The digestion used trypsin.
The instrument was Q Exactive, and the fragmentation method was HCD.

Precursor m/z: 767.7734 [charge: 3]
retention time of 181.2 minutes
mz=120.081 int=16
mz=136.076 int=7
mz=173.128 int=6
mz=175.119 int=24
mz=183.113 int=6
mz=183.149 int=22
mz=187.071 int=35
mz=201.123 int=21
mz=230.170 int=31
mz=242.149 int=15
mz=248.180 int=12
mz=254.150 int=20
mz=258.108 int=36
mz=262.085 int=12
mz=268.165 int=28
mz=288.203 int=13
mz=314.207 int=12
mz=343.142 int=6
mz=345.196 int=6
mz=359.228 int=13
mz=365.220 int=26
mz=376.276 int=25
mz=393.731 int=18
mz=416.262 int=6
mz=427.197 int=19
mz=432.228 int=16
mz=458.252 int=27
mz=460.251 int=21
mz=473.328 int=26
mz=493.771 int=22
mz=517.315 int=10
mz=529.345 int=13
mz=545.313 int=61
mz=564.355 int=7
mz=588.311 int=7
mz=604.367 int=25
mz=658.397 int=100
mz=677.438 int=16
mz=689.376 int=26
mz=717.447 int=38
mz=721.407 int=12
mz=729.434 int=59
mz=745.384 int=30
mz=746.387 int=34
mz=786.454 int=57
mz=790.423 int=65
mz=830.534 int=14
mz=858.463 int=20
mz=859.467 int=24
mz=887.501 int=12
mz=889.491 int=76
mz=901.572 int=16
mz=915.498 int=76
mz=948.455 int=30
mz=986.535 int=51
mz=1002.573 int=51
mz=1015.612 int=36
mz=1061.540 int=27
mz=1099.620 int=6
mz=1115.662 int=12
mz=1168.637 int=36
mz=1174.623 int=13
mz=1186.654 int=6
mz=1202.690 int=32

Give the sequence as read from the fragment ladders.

Neutral precursor mass: 2300.298 Da, from m/z 767.7734 at charge 3+.

With water plus a proton (19.018) as the starting point, the y ladder from the C-terminus reads:
y1 175.119: +156.101 = R
y2 288.203: +113.084 = L/I
y3 416.262: +128.059 = Q
y4 529.345: +113.083 = L/I
y5 689.376: +160.031 = C(+57.02)
y6 790.423: +101.047 = T
y7 889.491: +99.068 = V
y8 1002.573: +113.082 = L/I
y9 1115.662: +113.089 = L/I
y10 1202.690: +87.028 = S
Last y ion to whole peptide (MH+): 1098.62 = an unassigned stretch

Starting from a proton (1.007), the b series reads from the N-terminus:
b1 345.196: +344.189 = D with the terminal +229.16
b2 432.228: +87.032 = S
b3 545.313: +113.085 = L/I
b4 658.397: +113.084 = L/I
b5 729.434: +71.037 = A
b6 786.454: +57.020 = G
b7 915.498: +129.044 = E
b8 986.535: +71.037 = A
b9 1099.620: +113.085 = L/I
b10 1186.654: +87.034 = S

The matched sequence, [TMT6plex]-DSLIAGEALSLLVTC[Carbamidomethyl]LQLR, has a theoretical mass of 2300.298 Da. These steps cannot tell L from I.

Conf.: near certain
Labelled peaks:
175.119	y1
288.203	y2
416.262	y3
529.345	y4
689.376	y5
790.423	y6
889.491	y7
1002.573	y8
1115.662	y9
1202.690	y10
345.196	b1
432.228	b2
545.313	b3
658.397	b4
729.434	b5
786.454	b6
915.498	b7
986.535	b8
1099.620	b9
1186.654	b10
1168.637	b10-H2O
517.315	a3
887.501	a7
173.128	int. SL-CO
183.113	int. SL-H2O
187.071	int. GE
201.123	int. SL
242.149	int. LQ
258.108	int. AGE
262.085	int. TC[Carbamidomethyl]
314.207	int. SLI
230.170	whole tag